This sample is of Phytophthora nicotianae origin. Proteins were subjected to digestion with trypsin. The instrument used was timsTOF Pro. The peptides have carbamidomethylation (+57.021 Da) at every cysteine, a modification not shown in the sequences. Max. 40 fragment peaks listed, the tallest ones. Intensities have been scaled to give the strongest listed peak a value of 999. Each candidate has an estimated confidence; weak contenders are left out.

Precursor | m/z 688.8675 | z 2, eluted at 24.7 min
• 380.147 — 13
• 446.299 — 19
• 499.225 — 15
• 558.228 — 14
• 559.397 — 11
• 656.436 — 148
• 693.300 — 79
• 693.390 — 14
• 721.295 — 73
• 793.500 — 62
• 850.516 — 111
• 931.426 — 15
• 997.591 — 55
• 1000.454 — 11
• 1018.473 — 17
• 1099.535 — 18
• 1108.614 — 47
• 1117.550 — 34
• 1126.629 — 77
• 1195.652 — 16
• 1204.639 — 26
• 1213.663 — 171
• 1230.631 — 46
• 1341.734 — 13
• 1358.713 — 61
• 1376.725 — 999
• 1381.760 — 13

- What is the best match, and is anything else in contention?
  YSEFGHPLSVLK
Estimated probability: 0.99

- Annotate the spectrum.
  precursor at 1376.73 | y11 at 1213.66 | y6 at 656.44 | y8 at 850.52 | a6 at 693.30 | y10 at 1126.63 | b6 at 721.30 | y7 at 793.50 | y9 at 997.59 | y10-H2O at 1108.61 | b11 at 1230.63 | b10 at 1117.55 | y4 at 446.30 | b10-H2O at 1099.54 | b9 at 1018.47 | y11-H2O at 1195.65 | b8 at 931.43 | b3 at 380.15 | b9-H2O at 1000.45

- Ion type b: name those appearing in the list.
  b3, b6, b8, b9, b10 and b11.